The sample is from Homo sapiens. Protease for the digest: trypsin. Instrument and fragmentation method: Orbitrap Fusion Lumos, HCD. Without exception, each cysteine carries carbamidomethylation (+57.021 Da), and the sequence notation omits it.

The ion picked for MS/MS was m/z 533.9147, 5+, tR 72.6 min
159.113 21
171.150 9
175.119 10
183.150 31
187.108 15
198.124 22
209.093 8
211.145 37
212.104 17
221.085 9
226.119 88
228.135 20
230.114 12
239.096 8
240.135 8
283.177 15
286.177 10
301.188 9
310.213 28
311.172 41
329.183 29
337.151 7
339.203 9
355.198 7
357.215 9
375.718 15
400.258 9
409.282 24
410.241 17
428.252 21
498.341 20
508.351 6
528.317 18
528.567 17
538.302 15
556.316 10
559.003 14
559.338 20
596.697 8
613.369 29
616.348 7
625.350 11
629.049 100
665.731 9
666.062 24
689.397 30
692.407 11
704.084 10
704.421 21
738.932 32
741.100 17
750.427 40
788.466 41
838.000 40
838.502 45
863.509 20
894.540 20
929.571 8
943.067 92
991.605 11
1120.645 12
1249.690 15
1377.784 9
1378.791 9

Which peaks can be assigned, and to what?
175.119,y1
498.341,y4
613.369,y5
750.427,y6
375.718,y6++
863.509,y7
991.605,y8
1120.645,y9
1249.690,y10
625.350,y10++
1377.784,y11
689.397,y11++
738.932,y12++
788.466,y13++
838.000,y14++
559.003,y14+++
894.540,y15++
596.697,y15+++
943.067,y16++
629.049,y16+++
704.084,y18+++
230.114,b3
329.183,b4
428.252,b5
556.316,b6
616.348,y10-H2O++
212.104,b3-H2O
311.172,b4-H2O
410.241,b5-H2O
538.302,b6-H2O
301.188,a4
400.258,a5
528.317,a6
159.113,internal SV-CO
183.150,internal PL-CO
187.108,internal SV
198.124,internal QP-CO
211.145,internal PL
226.119,internal QP
228.135,internal VQ
286.177,internal SVV
310.213,internal PLV
339.203,internal QPL
357.215,internal VKE
409.282,internal PLVV
508.351,internal PLVVV
559.338,y14+++ isotope
704.421,y18+++ isotope
838.502,y14++ isotope
1378.791,y11 isotope

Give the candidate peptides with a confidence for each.
AASVVQPQPLVVVKEEKIHS(+27.99)PIIR, probability 0.90

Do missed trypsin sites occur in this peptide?
2, located after K14 and K17.

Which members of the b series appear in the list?
b3, b4, b5 and b6.

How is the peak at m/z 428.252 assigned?
The annotation at m/z 428.252 is b5, which stands for the first 5 residues (AASVV), charge 1+.